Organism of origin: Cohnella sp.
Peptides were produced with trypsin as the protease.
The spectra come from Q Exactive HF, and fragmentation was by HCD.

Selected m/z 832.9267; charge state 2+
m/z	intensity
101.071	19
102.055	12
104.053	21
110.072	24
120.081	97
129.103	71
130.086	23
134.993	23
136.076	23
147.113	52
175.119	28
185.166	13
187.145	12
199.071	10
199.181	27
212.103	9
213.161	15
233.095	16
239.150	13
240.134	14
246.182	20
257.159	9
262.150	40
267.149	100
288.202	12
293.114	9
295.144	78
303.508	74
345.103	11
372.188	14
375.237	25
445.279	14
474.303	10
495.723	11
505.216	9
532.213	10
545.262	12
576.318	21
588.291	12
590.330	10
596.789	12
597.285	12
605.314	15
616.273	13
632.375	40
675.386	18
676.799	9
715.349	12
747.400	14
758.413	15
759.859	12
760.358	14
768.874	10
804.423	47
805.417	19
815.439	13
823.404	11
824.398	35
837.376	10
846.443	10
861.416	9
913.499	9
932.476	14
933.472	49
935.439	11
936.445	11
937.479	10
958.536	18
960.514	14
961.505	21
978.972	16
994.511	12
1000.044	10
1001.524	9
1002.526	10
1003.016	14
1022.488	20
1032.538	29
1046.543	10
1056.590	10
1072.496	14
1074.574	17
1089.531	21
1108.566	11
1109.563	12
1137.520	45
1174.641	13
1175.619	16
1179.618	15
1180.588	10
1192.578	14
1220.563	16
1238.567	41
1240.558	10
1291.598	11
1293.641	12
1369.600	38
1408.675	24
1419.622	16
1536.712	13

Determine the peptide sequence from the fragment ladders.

From precursor m/z 832.9267 and charge 2+, the neutral mass comes to 1663.839 Da.

Start at 19.018 (water plus a proton) and follow the y series from the C-terminus:
y1 147.113: +128.095 = K
y2 246.182: +99.069 = V
y4 445.279: +199.097 = a gap, perhaps A + Q
y5 576.318: +131.039 = M
y6 675.386: +99.068 = V
y7 804.423: +129.037 = E
y8 933.472: +129.049 = E
y9 1032.538: +99.066 = V
y10 1179.618: +147.080 = F
y12 1408.675: +229.057 = a gap, perhaps D + N
From the final y ion to the full peptide (MH+): 256.17 = a gap, perhaps K + K, or K + Q

Start at 1.007 (a proton) and follow the b series from the N-terminus:
b2 257.159: +256.152 = a gap, perhaps K + Q
b3 372.188: +115.029 = D
b? 861.416: +489.228 = a gap of unknown composition
b? 1089.531: +228.115 = a gap, perhaps D + L/I, or E + V
b? 1220.563: +131.032 = M
b? 1291.598: +71.035 = A
Difference between MH+ less water and the last b ion: 355.24 = a gap of unknown composition

Joining the ladders at b 372.188 and y 1179.618: 114.05 = N
Joining the ladders at b 1291.598 and y 246.182: 128.07 = Q

Putting the steps together: {256.152}DNFVEEVMAQVK. This is not a full sequence.

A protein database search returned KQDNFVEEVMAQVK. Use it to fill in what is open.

256.152 Da is KQ, whose residues add up to 256.154.
The peptide's calculated mass is 1663.824 Da.

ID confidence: highly likely
Annotated peaks: immonium Q 101.071, immonium E 102.055, immonium M 104.053, immonium F 120.081, y1-H2O 129.103, y1-NH3 130.086, y1 147.113, b2-H2O 239.150, b2-NH3 240.134, y2 246.182, b2 257.159, b3 372.188, y4 445.279, b8(2+) 495.723, b9(2+) 545.262, y5 576.318, b5-NH3 616.273, y6 675.386, b6-NH3 715.349, b13(2+) 759.859, y13-NH3(2+) 760.358, y13(2+) 768.874, y7 804.423, p-NH3(2+) 824.398, b7 861.416, y8 933.472, y9 1032.538, b9-NH3 1072.496, b9 1089.531, y10 1179.618, b10 1220.563, b11 1291.598, y11 1293.641, y12 1408.675, y13 1536.712
Probable second peptide in the scan: IITHPNFNGNTLDNDIM(+15.99)LIKLSSPATLNSR, 4+, precursor 832.19. Ions: y1 175.119, y2 262.150, y5 590.330, y7 758.413, y9 932.476, b9 994.511